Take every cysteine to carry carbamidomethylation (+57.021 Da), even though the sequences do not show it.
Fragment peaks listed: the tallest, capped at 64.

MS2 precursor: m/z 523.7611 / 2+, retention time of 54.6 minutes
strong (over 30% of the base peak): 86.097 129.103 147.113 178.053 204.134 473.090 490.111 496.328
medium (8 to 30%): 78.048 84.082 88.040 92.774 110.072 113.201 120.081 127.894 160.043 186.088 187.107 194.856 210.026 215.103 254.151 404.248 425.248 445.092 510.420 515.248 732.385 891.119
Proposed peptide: ANENDVSIGK
Probability: 99%
Modified residues: none; Precursor error: +3.5 ppm; Cleavages seen: 5 of 9; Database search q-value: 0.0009; Species: Saccharomyces cerevisiae; Measured neutral mass: 1045.508 Da; Stretches of unproven order: A1-N2, N4-V6, S7-I8
Matched peaks:
84.082	imm. K-NH3
86.097	imm. L/I
88.040	imm. D
129.103	y1-H2O
147.113	y1
186.088	b2
187.107	y2-NH3
204.134	y2
404.248	y4
515.248	parent-NH3²⁺
732.385	y7

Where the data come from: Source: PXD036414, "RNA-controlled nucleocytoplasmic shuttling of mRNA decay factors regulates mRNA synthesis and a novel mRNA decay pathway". Species: Saccharomyces cerevisiae. Recorded for this sample: treatment: anti-FLAG pull-down (bait Xrn1-FLAG); extract: SDS-PAGE in-gel tryptic digest. Proteolysis: trypsin. Fragment spectra were generated by HCD and measured on Q Exactive.